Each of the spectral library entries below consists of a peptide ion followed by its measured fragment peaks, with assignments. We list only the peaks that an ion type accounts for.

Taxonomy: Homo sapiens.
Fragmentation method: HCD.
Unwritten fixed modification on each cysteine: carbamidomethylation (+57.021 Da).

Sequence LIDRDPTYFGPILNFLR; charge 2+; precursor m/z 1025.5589
112.087;179 = imm. R-NH3
120.081;942 = imm. F
136.076;794 = imm. Y
157.108;224 = y1-H2O
158.092;293 = y1-NH3
175.119;2346 = y1
183.149;835 = internal PI-CO
199.180;1214 = a2
211.144;256 = internal PI
227.175;258 = b2
228.134;196 = internal LN
233.164;188 = internal FL-CO
261.159;263 = internal FL
268.164;147 = internal GPI
271.175;374 = y2-NH3
272.135;1826 = internal DR
288.202;254 = y2
375.202;356 = internal LNF
387.163;189 = internal DRD
418.243;265 = y3-NH3
435.273;282 = y3
481.275;245 = b4-NH3
498.297;1194 = b4
532.284;666 = y4-NH3
549.315;1084 = y4
596.302;721 = b5-NH3
613.330;10000 = b5
662.396;1362 = y5
846.442;260 = y14-NH3++
854.962;4802 = y14++
872.537;1251 = y7
912.525;242 = y8-NH3
929.559;2407 = y8
969.008;270 = y16++
974.480;347 = b8
1017.049;1508 = prec-NH3++
1076.624;1943 = y9
1121.556;782 = b9
1178.577;728 = b10
1239.667;333 = y10
1437.785;7475 = y12
1501.802;332 = b13
1534.784;299 = y13-H2O
1535.812;272 = y13-NH3
1552.821;772 = y13
1848.003;399 = a16
1875.988;338 = b16
Assignment confidence: near certain

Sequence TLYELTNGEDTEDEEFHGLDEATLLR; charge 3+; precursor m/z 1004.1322
136.076;5226 = imm. Y
187.144;9689 = a2
215.139;8083 = b2
265.118;2610 = internal YE-CO
285.136;617 = internal FH
293.113;7148 = internal YE
360.190;869 = b3-H2O
378.201;1662 = b3
406.198;1441 = internal LYE
489.230;869 = b4-H2O
507.244;4654 = b4
562.798;1120 = y10++
602.314;1110 = b5-H2O
702.410;3008 = y6
817.448;1666 = y7
822.885;994 = y14++
887.416;934 = y15++
937.945;2938 = y16++
987.538;8437 = y9
995.453;4501 = y17++
1059.972;1288 = y18++
1088.484;7336 = y19++
1124.606;4780 = y10
1145.508;8475 = y20++
1196.032;10000 = y21++
1252.571;4390 = y22++
1271.677;3029 = y11
1317.099;2362 = y23++
Assignment confidence: near certain

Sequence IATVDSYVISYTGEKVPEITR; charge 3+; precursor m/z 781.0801
102.055;817 = imm. E
136.075;4737 = imm. Y
157.133;7514 = a2
173.092;1509 = internal AT
173.128;6035 = internal TV-CO
175.119;3078 = y1
183.112;1098 = internal TV-H2O
185.128;10000 = b2
201.123;3689 = internal TV
215.102;1955 = internal VD
268.165;4210 = b3-H2O
286.176;3957 = b3
316.150;1219 = internal TVD
348.118;1049 = internal DSY-H2O
366.128;1482 = internal DSY
367.233;1862 = b4-H2O
389.250;887 = y3
465.197;2010 = internal VDSY
565.316;747 = y10++
615.345;6240 = y5
690.361;2746 = y12++
714.416;1664 = y6
746.903;3389 = y13++
775.410;1001 = prec-NH3+++
796.437;2962 = y14++
842.507;1084 = y7
877.968;2241 = y15++
878.469;2629 = y15++ 13C
921.483;4742 = y16++
969.988;997 = y17-H2O++
978.997;8815 = y17++
1028.534;3157 = y18++
1079.056;4434 = y19++
1105.575;711 = y20-H2O++
1114.574;2629 = y20++
1129.622;1958 = y10
1292.682;1427 = y11
1379.714;2844 = y12
1492.800;1347 = y13
Assignment confidence: near certain

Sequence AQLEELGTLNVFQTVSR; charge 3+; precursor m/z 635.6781
120.081;2605 = imm. F
159.077;286 = internal GT
172.108;213 = a2
173.129;362 = internal TV-CO
175.120;751 = y1
183.077;1407 = b2-NH3
186.124;784 = internal NV-CO
187.145;245 = internal TL-CO
197.130;238 = internal TL-H2O
200.104;3823 = b2
201.125;211 = internal TV
214.120;411 = internal NV
215.140;660 = internal TL
225.124;260 = internal LE-H2O
228.135;964 = internal LN
243.135;1006 = internal LE
245.126;399 = y2-NH3
259.093;356 = internal EE
262.152;1153 = y2
276.135;569 = internal FQ
286.662;278 = y5-H2O++
313.188;883 = b3
329.184;311 = internal TLN
354.168;439 = internal LEE-H2O
359.173;229 = internal FQT-H2O
360.693;277 = y6-NH3++
361.222;989 = y3
369.203;317 = y6++
372.177;1123 = internal LEE
377.185;235 = internal FQT
386.204;321 = internal GTLN
425.209;256 = b4-NH3
442.232;448 = b4
462.270;3638 = y4
543.282;139 = a5
553.263;236 = b5-H2O
571.275;788 = b5
572.323;592 = y5-H2O
573.307;887 = y5-NH3
590.328;4805 = y5
667.332;136 = b6-NH3
684.356;849 = b6
719.385;547 = y6-H2O
737.397;10000 = y6
741.379;358 = b7
824.422;1057 = b8-H2O
836.466;2228 = y7
842.430;748 = b8
933.488;527 = y8-NH3
937.507;514 = b9-H2O
950.509;3630 = y8
955.513;305 = b9
1052.540;214 = b10-NH3
1063.601;612 = y9
1069.565;478 = b10
1168.625;377 = b11
1204.643;251 = y11-NH3
Assignment confidence: near certain

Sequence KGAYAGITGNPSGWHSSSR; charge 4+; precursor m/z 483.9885
110.072;689 = imm. H
129.066;1047 = internal GA
131.081;442 = internal TG-CO
136.076;6559 = imm. Y
143.118;1332 = internal GI-CO
157.097;366 = internal PS-CO
159.076;1085 = internal TG
159.092;506 = imm. W
171.113;441 = internal GI
172.072;1079 = internal GN
185.092;627 = internal PS
207.113;1769 = internal AY-CO
224.102;355 = internal PSG-H2O
235.107;1084 = internal AY
242.114;498 = internal PSG
242.150;356 = internal AGI
272.160;462 = internal GIT
273.119;1429 = internal TGN
287.141;1020 = y5++
292.129;2856 = internal GAY
334.158;979 = y9+++
349.184;669 = y3
363.165;778 = internal GAYA
372.705;557 = b8-H2O++
381.711;375 = b8++
408.691;894 = y7++
428.191;515 = internal PSGW
436.215;2782 = y4
443.200;578 = y8-H2O++
452.207;1899 = y8++
491.261;713 = b5
491.727;1244 = y9-H2O++
500.733;10000 = y9++
520.287;409 = a6
530.272;886 = b6-H2O
548.283;5955 = b6
557.757;882 = y10++
573.274;2998 = y5
577.756;604 = y11-NH3++
586.266;1088 = y11++
628.277;600 = y12-NH3++
633.376;726 = a7
636.789;1394 = y12++
661.367;3626 = b7
759.350;783 = y6
762.419;364 = b8
816.372;2036 = y7
819.437;689 = b9
903.406;1729 = y8
1000.458;1881 = y9
Assignment confidence: near certain

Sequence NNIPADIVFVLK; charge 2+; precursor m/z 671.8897
120.081;114 = imm. F
129.102;299 = y1-H2O
147.113;156 = y1
201.098;371 = a2
211.083;593 = b2-H2O
212.066;2800 = b2-NH3
229.093;10000 = b2
260.198;148 = y2
282.181;329 = internal IPA
284.124;399 = internal PAD
314.183;567 = a3
324.166;501 = b3-H2O
325.150;945 = b3-NH3
342.177;6436 = b3
397.209;135 = internal IPAD
496.278;123 = internal PADIV
506.333;451 = y4
605.399;147 = y5
643.345;375 = internal PADIVF
718.484;269 = y6
833.518;115 = y7
904.549;293 = y8
1001.602;9272 = y9
Assignment confidence: near certain